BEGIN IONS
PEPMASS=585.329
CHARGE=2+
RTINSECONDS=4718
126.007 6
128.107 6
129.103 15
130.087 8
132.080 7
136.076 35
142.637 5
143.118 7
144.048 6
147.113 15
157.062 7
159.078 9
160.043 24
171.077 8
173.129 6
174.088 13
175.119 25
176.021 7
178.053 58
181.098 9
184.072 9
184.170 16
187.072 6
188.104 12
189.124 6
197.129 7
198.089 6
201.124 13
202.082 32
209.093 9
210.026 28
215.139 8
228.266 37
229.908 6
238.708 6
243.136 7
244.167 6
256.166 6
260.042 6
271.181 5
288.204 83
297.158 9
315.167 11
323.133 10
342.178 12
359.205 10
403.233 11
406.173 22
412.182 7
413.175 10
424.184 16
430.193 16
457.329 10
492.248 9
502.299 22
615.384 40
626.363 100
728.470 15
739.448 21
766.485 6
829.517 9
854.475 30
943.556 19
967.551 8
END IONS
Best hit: EPNTLIVDIR
Chance of being right: 99%
PTMs: none; Calculated mass: 1168.6452 Da; Cleavages seen: 8 of 9; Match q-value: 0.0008; Order not shown by the fragments: E1-P2
Interpreted peaks:
288.204: y2
615.384: y5
175.119: y1
502.299: y4
943.556: y8
424.184: b4-H2O
728.470: y6
403.233: y3
323.133: b3-H2O
209.093: b2-H2O
829.517: y7
271.181: y2-NH3
Likely interfering peptide: NSIDIPGIPSR [z=2] - b2 202.082, b3 315.167, y3 359.205, b4 430.193, y6 626.363, y7 739.448, y8 854.475

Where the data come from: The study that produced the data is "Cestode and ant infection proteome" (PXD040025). The sample analysed here came from Temnothorax nylanderi. Digestion enzyme: trypsin. Acquisition details: instrument Q Exactive HF, fragmentation HCD.